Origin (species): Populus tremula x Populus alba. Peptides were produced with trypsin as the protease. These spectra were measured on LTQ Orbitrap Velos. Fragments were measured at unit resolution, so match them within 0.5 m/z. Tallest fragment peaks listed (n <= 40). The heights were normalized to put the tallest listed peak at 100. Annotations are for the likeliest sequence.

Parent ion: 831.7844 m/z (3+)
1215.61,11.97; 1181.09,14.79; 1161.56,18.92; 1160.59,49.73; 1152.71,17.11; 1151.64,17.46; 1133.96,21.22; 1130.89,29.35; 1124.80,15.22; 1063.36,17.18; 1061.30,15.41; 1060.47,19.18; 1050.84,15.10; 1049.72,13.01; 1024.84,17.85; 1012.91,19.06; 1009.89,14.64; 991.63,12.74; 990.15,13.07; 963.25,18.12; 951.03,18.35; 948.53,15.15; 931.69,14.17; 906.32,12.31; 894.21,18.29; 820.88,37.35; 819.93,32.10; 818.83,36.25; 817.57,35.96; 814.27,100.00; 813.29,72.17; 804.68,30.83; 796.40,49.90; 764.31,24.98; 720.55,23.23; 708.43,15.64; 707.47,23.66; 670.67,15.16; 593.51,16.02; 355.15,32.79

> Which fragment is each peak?
y5 = 593.51, y6 = 707.47, y8 = 948.53, y9 = 1049.72, y14²⁺ = 820.88, y17²⁺ = 963.25, y18²⁺ = 1012.91, y20²⁺ = 1133.96, b16²⁺ = 894.21, b17²⁺ = 951.03, b18²⁺ = 1024.84, b21²⁺ = 1160.59, y20-H2O²⁺ = 1124.80

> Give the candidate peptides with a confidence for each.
{"VQELVDGIKEYGLTLQNFASIR": 0.99}